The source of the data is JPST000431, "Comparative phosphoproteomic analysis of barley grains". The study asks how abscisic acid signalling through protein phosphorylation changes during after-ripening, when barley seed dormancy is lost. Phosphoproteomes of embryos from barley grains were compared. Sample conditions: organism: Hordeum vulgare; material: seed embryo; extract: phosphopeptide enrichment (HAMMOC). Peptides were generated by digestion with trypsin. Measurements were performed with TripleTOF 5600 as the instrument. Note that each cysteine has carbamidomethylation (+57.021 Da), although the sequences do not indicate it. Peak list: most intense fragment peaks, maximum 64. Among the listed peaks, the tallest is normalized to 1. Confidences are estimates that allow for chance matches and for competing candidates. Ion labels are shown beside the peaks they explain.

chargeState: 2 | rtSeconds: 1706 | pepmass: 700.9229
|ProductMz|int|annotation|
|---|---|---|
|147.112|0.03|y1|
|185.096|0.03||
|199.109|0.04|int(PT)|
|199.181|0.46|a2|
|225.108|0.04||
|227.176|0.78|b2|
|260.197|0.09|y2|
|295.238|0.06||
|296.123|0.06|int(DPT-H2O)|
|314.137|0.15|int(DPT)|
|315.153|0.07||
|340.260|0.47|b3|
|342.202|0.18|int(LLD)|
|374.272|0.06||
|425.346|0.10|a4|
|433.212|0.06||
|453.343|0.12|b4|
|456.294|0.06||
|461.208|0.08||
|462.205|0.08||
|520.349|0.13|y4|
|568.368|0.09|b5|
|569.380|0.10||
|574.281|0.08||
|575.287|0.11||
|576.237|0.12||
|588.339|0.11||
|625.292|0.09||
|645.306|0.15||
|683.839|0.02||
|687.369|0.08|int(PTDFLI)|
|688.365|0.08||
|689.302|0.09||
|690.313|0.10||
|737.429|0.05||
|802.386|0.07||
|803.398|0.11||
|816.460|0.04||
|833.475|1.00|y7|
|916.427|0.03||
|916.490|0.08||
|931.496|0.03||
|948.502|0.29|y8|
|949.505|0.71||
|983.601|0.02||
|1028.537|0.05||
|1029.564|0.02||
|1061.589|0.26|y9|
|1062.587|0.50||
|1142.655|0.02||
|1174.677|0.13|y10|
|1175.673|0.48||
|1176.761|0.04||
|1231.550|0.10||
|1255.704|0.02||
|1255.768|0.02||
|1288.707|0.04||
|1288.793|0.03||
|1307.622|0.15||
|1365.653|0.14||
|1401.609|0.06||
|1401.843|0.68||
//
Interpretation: ILLLDPTDFLIK [0.75]; else LLLLDPTDFLIK [0.25]
Observed mass: 1399.831 Da